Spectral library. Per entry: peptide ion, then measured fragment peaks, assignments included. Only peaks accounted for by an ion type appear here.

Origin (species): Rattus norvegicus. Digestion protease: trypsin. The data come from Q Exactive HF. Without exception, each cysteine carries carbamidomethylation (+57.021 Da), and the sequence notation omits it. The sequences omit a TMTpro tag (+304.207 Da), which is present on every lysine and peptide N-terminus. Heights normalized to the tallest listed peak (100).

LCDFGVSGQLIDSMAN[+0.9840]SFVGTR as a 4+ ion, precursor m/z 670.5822
(897.4461 m/z, 100) <b5>
(120.0808 m/z, 84) <imm F>
(693.3564 m/z, 82) <b3>
(852.4208 m/z, 45) <y8>
(1185.5211 m/z, 44) <y11>
(781.3842 m/z, 42) <y7>
(996.5145 m/z, 39) <b6>
(666.3574 m/z, 37) <y6>
(840.4249 m/z, 26) <b4>
(1070.4941 m/z, 24) <y10>
(273.1196 m/z, 21) <int. SGQ>
(432.2567 m/z, 21) <y4>
(333.1884 m/z, 20) <y3>
(418.2988 m/z, 20) <b1>
(1298.6057 m/z, 20) <y12>
(579.3257 m/z, 15) <y5>
(983.4614 m/z, 14) <y9>
(1083.5453 m/z, 12) <b7>
(578.3292 m/z, 11) <b2>
(1381.7118 m/z, 10) <b10>
(386.2036 m/z, 10) <int. SGQL>
(1268.6281 m/z, 9) <b9>
(186.0873 m/z, 9) <int. GQ>
(175.1190 m/z, 8) <y1>
(1167.5085 m/z, 8) <y11-H2O>
(145.0609 m/z, 7) <int. SG>
(1411.6895 m/z, 6) <y13>
(299.1716 m/z, 6) <int. GQL>
(812.4293 m/z, 5) <a4>
(235.1078 m/z, 5) <int. SF>
(1065.5363 m/z, 5) <b7-H2O>
(305.2145 m/z, 5) <intact tag>
(834.4104 m/z, 5) <y8-H2O>
(968.5197 m/z, 5) <a6>
(1250.6158 m/z, 4) <b9-H2O>
(316.1642 m/z, 4) <y3-NH3>
(1280.5955 m/z, 4) <y12-H2O>
(763.3716 m/z, 4) <y7-H2O>
(276.0649 m/z, 4) <int. CD>
(390.3038 m/z, 3) <a1>
(1140.5706 m/z, 3) <b8>
(879.4341 m/z, 3) <b5-H2O>
(229.1184 m/z, 3) <int. ID>
Confidence in the match: very high

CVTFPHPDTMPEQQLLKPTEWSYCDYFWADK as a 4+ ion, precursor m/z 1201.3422
(2631.3928 m/z, 100) <b17>
(1046.5417 m/z, 78) <b6>
(812.4299 m/z, 67) <b4>
(1341.6604 m/z, 52) <b9-H2O>
(823.4628 m/z, 44) <y4>
(451.3202 m/z, 44) <y1>
(637.3846 m/z, 44) <y3>
(1258.6221 m/z, 32) <b8>
(1844.8680 m/z, 29) <b13>
(1472.6989 m/z, 29) <b10-H2O>
(566.3474 m/z, 26) <y2>
(2086.0049 m/z, 26) <b15>
(1018.5480 m/z, 26) <a6>
(970.5333 m/z, 25) <y5>
(3669.7686 m/z, 24) <b25>
(1490.7117 m/z, 23) <b10>
(665.3618 m/z, 22) <b3>
(305.2146 m/z, 22) <intact tag>
(1359.6691 m/z, 20) <b9>
(1133.5986 m/z, 20) <y6>
(1462.7159 m/z, 19) <a10>
(794.4216 m/z, 17) <b4-H2O>
(2199.0916 m/z, 17) <b16>
(3312.6580 m/z, 16) <y21>
(2604.2737 m/z, 15) <y15>
(986.9655 m/z, 14) <b14++>
(1716.8020 m/z, 13) <b12>
(2717.3564 m/z, 13) <y16>
(647.3520 m/z, 11) <b3-H2O>
(120.0808 m/z, 11) <imm F>
Confidence in the match: very high